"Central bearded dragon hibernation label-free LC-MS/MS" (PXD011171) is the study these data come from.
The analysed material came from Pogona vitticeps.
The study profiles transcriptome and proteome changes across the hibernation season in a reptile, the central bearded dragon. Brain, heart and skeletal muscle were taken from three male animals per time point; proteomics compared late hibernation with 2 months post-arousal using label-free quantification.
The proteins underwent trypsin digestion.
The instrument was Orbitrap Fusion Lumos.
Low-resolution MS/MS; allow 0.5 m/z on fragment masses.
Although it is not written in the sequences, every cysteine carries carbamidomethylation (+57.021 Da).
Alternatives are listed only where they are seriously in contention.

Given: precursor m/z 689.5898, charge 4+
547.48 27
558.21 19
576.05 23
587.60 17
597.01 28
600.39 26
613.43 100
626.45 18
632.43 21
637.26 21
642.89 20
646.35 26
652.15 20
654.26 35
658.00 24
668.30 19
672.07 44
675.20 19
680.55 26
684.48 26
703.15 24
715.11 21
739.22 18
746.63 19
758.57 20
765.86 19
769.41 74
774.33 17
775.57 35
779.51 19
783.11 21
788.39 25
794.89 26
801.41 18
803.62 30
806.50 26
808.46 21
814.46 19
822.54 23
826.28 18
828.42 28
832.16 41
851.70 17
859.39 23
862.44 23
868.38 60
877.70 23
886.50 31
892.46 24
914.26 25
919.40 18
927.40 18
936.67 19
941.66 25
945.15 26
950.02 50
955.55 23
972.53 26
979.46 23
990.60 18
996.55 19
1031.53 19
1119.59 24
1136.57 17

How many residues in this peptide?
Its length is 24 residues.

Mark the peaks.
{"y5": 654.26, "y6 +D": 769.41, "y7 +V": 868.38, "y8 +Q": 996.55, "y15++": 892.46, "y16++ +D": 950.02, "b6": 613.43, "b9 +PFD": 972.53, "b10 +F": 1119.59, "b12++ +KT": 675.20, "b14++ +EQ": 803.62, "b15++ +G": 832.16, "b9-NH3": 955.55}

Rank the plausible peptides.
SRVVGNPFDFKTEQGPQVDESQYK
Confidence: confident

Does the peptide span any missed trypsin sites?
The number of missed sites is 2: after R2 and K11.

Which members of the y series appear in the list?
y5, y6, y7, y8, y15 and y16.

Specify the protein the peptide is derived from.
Aldehyde dehydrogenase, mitochondrial (ALDH2, A0ABM5F359), residues 349 to 372.